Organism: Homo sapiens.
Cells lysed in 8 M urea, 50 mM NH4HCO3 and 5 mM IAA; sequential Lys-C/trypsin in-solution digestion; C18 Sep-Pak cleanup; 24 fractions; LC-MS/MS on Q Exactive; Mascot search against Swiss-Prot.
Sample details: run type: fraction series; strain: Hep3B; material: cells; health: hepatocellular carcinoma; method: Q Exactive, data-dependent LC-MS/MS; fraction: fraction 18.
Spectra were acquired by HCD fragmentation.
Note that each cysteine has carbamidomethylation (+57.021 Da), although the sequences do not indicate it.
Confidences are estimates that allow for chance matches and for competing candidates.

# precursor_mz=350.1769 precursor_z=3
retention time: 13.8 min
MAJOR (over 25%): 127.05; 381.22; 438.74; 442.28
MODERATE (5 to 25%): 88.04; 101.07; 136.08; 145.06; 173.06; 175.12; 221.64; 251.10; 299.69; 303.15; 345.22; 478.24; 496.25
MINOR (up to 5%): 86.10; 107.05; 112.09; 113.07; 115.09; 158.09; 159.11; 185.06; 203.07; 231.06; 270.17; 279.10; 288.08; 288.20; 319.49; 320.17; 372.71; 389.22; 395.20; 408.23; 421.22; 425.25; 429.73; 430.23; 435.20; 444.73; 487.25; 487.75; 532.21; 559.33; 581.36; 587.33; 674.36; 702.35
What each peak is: 175.12 y1, 288.20 y2, 345.22 y3, 442.28 y4, 221.64 y4(2+), 299.69 y5(2+), 381.22 y6(2+), 438.74 y7(2+), 496.25 y8(2+), 173.06 b2, 288.08 b3, 158.09 y1-NH3, 425.25 y4-NH3, 581.36 y5-NH3, 372.71 y6-NH3(2+), 429.73 y7-H2O(2+), 430.23 y7-NH3(2+), 487.25 y8-H2O(2+), 145.06 a2, 203.07 int(DD-CO), 231.06 int(DD), 251.10 int(DY-CO), 279.10 int(DY), 320.17 int(YR), 435.20 int(DYR), 86.10 Imm-L/I, 88.04 Imm-D, 112.09 Imm-R-NH3, 136.08 Imm-Y, 487.75 y8-H2O(2+) M+1
Matches:
#1 GDDYRPGLR (confident)
Mods: none
Elemental formula: C44H69N15O15
Calculated monoisotopic mass: 1047.5098 Da
Intensity explained: 76%
Order not fixed by the main ion series: none